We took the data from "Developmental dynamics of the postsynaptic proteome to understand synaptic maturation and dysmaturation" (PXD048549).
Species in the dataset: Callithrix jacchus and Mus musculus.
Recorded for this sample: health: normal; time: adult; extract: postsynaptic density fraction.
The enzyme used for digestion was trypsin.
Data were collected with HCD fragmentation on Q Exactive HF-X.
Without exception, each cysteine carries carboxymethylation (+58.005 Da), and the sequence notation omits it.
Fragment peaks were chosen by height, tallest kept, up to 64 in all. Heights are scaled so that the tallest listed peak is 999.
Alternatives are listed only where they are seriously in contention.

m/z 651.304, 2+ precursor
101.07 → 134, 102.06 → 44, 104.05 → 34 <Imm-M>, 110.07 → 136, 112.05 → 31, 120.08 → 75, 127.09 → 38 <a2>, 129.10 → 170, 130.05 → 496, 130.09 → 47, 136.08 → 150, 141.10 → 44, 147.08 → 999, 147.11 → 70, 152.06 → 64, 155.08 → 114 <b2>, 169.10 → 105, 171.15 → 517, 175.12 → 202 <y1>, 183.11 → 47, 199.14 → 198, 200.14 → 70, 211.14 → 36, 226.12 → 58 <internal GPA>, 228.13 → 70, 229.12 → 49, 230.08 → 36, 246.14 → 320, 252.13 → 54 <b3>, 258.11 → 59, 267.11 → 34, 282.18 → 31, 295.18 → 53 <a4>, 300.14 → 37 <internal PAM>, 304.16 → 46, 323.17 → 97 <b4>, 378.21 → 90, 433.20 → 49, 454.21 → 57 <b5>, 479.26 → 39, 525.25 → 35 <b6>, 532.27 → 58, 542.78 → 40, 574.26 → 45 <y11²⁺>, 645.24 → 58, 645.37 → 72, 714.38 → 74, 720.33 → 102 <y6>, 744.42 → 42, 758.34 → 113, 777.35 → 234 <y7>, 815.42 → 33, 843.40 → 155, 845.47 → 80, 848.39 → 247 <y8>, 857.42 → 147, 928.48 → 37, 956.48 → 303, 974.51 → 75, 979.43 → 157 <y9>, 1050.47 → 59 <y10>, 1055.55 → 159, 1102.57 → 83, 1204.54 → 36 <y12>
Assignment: PGPAMAGPLSSCR (99%)
Elemental formula: C53H88N16O18S2
Bond coverage: 8 of 12
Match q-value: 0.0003
Source protein: F-box only protein 41 (FBXO41, U3DV63)
Order taken from the database: P8-C12